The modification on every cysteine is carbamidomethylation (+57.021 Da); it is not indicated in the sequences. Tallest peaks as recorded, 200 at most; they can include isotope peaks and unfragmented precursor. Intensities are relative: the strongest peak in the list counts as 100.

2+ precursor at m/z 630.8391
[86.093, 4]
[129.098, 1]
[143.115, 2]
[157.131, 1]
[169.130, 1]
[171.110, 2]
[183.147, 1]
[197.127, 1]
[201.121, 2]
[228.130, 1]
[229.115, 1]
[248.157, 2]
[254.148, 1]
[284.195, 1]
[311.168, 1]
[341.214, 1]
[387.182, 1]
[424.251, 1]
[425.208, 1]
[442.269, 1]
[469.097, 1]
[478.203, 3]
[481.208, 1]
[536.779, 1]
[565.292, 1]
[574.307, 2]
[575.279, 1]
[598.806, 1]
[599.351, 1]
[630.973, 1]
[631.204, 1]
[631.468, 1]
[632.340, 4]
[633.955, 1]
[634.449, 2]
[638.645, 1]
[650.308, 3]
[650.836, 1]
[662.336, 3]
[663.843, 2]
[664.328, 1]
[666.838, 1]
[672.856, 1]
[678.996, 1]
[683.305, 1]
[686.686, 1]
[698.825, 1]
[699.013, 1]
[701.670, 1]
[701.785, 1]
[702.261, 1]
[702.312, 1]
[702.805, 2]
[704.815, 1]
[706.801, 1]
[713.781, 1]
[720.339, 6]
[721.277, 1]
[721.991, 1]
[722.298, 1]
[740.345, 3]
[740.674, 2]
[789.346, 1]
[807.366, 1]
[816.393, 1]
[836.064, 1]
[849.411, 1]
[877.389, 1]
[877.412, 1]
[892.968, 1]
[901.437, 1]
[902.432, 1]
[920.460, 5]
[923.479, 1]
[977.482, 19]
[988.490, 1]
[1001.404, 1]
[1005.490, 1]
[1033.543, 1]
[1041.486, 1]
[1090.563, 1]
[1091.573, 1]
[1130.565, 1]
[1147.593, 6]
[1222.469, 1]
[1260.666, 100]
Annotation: 248.16 is y2+, 720.34 is y6+, 920.46 is y8+, 977.48 is y9+, 1090.56 is y10+, 1147.59 is y11+, 574.31 is y11++, 171.11 is b2+, 284.20 is b3+, 341.21 is b4+, 442.27 is b5+, 902.43 is y8-H2O+, 536.78 is y10-H2O++, 1130.57 is y11-NH3+, 565.29 is y11-H2O++, 424.25 is b5-H2O+, 1260.67 is precursor+, 1091.57 is y10+ isotope
Rank 1: LGLGTVEIDDTK, probability 0.99
Modifications: none
Elemental formula: C54H93N13O21
Theoretical neutral mass: 1259.6609 Da
Matched intensity: 68%
Bond coverage: 7 of 11
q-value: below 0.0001
Protein's organism: Cuniculiplasma divulgatum
Precursor neutral mass: 1259.664 Da

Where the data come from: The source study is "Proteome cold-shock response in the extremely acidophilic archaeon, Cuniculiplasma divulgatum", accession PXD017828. The analysed material came from Cuniculiplasma divulgatum. Cells bead-beaten in ammonium bicarbonate with protease inhibitors; RapiGest denaturation, DTT/iodoacetamide, overnight trypsin digestion; glycophosphorylase B standard spiked; nanoACQUITY UPLC with SYNAPT G2-Si label-free quantification. Sample conditions: strain: S5 (JCM 30642T); material: cells; medium: modified DSMZ medium 88. enzyme=trypsin.